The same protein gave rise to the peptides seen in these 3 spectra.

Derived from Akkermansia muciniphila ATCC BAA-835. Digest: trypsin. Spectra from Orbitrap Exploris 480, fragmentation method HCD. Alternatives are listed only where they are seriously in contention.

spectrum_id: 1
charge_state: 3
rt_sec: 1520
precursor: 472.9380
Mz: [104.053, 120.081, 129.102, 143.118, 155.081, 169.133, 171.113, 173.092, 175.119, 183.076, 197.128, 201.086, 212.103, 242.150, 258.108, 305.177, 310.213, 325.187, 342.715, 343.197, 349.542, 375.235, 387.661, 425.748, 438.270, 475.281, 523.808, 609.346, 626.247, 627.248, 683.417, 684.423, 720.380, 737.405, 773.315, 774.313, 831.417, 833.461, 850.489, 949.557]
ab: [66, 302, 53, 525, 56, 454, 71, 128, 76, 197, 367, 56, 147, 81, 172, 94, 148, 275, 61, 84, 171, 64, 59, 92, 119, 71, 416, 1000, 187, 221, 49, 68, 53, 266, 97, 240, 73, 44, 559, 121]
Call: EAGIPVLQPHSLR
Certainty: 0.99
What each peak is: internal GI-CO at 143.118, internal PV-CO at 169.133, internal GI at 171.113, a2 at 173.092, y1 at 175.119, b2-H2O at 183.076, internal PV at 197.128, b2 at 201.086, internal LQ at 242.150, b3 at 258.108, y5(2+) at 305.177, internal IPV at 310.213, y3 at 375.235, y7(2+) at 425.748, internal PVLQ at 438.270, y8(2+) at 475.281, y9(2+) at 523.808, y5 at 609.346, y6-NH3 at 720.380, y6 at 737.405, y7-NH3 at 833.461, y7 at 850.489, y8 at 949.557

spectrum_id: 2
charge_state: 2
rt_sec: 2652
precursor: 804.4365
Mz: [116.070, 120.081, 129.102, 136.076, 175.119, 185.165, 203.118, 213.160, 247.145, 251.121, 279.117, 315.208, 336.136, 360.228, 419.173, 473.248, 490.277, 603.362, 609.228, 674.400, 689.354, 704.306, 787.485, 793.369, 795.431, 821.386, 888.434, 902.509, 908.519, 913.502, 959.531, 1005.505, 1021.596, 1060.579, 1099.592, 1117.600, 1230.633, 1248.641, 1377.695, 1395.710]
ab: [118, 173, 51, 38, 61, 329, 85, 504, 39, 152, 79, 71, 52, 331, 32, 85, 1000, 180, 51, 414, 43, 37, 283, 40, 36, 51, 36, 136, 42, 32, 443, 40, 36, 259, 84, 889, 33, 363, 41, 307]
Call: IVFMGTGDIAIPAFR
Certainty: 0.99
What each peak is: imm. F at 120.081, y1 at 175.119, a2 at 185.165, b2 at 213.160, internal VF at 247.145, internal FM-CO at 251.121, internal FM at 279.117, internal FMG at 336.136, b3 at 360.228, y4-NH3 at 473.248, y4 at 490.277, y5 at 603.362, y6 at 674.400, y13-H2O(2+) at 689.354, y7 at 787.485, prec-H2O(2+) at 795.431, b8 at 821.386, y8 at 902.509, y9 at 959.531, b10 at 1005.505, y10 at 1060.579, y11-H2O at 1099.592, y11 at 1117.600, y12-H2O at 1230.633, y12 at 1248.641, y13-H2O at 1377.695, y13 at 1395.710

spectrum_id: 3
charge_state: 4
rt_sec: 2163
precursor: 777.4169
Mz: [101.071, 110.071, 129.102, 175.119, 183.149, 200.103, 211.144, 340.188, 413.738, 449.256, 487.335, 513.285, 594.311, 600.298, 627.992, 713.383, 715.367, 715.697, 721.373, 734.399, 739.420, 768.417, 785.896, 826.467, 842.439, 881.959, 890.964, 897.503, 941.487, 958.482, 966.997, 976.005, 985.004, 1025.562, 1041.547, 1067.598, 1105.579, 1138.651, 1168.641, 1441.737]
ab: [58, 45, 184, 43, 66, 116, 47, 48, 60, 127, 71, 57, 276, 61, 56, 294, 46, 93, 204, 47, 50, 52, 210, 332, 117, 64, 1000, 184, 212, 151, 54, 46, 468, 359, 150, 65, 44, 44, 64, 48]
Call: KLDAGDIIAQISTPLEGSETGGTLHDKLAR
Certainty: 0.98
What each peak is: imm. Q at 101.071, imm. H at 110.071, y1 at 175.119, internal PL-CO at 183.149, internal AQ at 200.103, internal PL at 211.144, b3-NH3 at 340.188, b8(2+) at 413.738, b9(2+) at 449.256, y4 at 487.335, b10(2+) at 513.285, y17(3+) at 594.311, b6 at 600.298, y18(3+) at 627.992, b7 at 713.383, y14(2+) at 721.373, y6 at 739.420, y15(2+) at 785.896, b8 at 826.467, y16(2+) at 842.439, y17-H2O(2+) at 881.959, y17(2+) at 890.964, b9 at 897.503, y18(2+) at 941.487, y19-H2O(2+) at 976.005, y19(2+) at 985.004, b10 at 1025.562, y20(2+) at 1041.547, y10 at 1067.598, y21(2+) at 1105.579, b11 at 1138.651, y11 at 1168.641, y14 at 1441.737

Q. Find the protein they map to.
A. Methionyl-tRNA formyltransferase (fmt, B2UQR9).

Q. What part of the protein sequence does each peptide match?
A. IVFMGTGDIAIPAFR (3-17), EAGIPVLQPHSLR (53-65), KLDAGDIIAQISTPLEGSETGGTLHDKLAR (140-169).

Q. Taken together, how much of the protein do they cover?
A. Covered residues: 58/314 (18%).